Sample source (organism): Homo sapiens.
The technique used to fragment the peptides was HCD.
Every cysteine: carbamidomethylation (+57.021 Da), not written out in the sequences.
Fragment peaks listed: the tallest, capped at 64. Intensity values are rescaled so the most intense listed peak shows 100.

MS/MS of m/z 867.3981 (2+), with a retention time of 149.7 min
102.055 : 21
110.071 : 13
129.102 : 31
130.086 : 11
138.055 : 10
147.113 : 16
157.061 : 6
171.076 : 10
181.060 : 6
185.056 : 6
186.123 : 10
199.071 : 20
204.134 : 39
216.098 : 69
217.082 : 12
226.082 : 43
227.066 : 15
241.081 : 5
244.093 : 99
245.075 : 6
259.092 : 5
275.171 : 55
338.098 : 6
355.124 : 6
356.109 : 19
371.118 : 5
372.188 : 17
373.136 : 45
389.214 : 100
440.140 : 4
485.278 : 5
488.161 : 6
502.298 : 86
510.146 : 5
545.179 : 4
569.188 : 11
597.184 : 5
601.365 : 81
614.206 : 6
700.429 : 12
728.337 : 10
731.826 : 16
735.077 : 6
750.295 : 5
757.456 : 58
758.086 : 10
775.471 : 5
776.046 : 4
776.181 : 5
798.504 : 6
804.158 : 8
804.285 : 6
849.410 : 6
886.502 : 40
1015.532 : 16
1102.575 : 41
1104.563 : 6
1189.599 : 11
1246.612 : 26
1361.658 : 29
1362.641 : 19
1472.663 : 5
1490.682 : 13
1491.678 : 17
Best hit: NEEDGSSEEGVVINAGK (confidence 99%)
Mods: none
Theoretical neutral mass: 1732.7752 Da
Precursor mass error: +3.7 ppm
Backbone bonds with an ion: 15 of 16
Protein: Protein MENT (MENT, Q9BUN1)
Measured neutral mass: 1732.782 Da
Residues whose order the peaks leave open: N1-E2
Peak assignments: 102.055 is imm E | 129.102 is y1-H2O | 130.086 is y1-NH3 | 147.113 is y1 | 186.123 is y2-H2O | 199.071 is internal-SE-H2O | 204.134 is y2 | 216.098 is a2 | 217.082 is internal-SE | 226.082 is b2-H2O | 227.066 is b2-NH3 | 241.081 is internal-EE-H2O | 244.093 is b2 | 245.075 is internal-ED | 259.092 is internal-EE | 275.171 is y3 | 355.124 is b3-H2O | 356.109 is b3-NH3 | 372.188 is y4-NH3 | 373.136 is b3 | 389.214 is y4 | 485.278 is y5-NH3 | 488.161 is b4 | 502.298 is y5 | 545.179 is b5 | 601.365 is y6 | 614.206 is b6-H2O | 700.429 is y7 | 757.456 is y8 | 886.502 is y9 | 1015.532 is y10 | 1102.575 is y11 | 1189.599 is y12 | 1246.612 is y13 | 1361.658 is y14 | 1472.663 is y15-H2O | 1490.682 is y15 | 1491.678 is y15 13C